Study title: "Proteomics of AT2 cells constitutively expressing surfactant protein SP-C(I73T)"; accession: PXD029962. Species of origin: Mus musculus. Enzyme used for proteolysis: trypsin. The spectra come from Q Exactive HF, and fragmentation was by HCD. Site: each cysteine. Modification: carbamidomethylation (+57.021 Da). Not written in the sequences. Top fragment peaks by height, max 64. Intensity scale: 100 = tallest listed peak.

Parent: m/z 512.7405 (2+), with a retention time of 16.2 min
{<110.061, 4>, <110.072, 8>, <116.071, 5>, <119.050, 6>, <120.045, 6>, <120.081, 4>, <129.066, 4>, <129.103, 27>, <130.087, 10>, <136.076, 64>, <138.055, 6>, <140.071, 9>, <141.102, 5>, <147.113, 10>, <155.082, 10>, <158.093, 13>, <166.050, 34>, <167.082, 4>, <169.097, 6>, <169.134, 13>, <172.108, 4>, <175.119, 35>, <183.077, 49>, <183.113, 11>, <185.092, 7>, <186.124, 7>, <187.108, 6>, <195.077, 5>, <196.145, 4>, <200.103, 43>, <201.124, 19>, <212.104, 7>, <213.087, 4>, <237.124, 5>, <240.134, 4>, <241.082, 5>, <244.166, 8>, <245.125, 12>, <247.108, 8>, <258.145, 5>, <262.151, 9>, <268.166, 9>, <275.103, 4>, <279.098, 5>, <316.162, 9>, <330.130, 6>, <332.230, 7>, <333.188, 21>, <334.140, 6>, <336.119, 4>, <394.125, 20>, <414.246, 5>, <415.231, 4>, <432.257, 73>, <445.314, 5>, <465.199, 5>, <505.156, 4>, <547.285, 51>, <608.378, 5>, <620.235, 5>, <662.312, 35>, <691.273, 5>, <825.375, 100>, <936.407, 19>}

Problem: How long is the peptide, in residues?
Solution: Residue count: 9.

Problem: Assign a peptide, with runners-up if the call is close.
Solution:
  AQYDDVASR	99%

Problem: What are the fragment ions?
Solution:
- 136.076: imm. Y
- 158.093: y1-NH3
- 172.108: a2
- 175.119: y1
- 183.077: b2-NH3
- 200.103: b2
- 240.134: int VAS-H2O
- 245.125: y2-NH3
- 258.145: int VAS
- 262.151: y2
- 279.098: int YD
- 316.162: y3-NH3
- 330.130: int DDV
- 333.188: y3
- 394.125: int YDD
- 414.246: y4-H2O
- 415.231: y4-NH3
- 432.257: y4
- 547.285: y5
- 662.312: y6
- 825.375: y7
- 936.407: y8-NH3

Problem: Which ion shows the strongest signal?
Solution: That's y7 at m/z 825.375, in other words the last 7 residues (YDDVASR), charge 1+.

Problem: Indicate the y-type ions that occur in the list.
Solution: y1, y2, y3, y4, y5, y6 and y7.

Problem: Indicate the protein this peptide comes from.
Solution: Keratin, type II cuticular Hb5 (Krt85, Q9Z2T6), residues 297 to 305.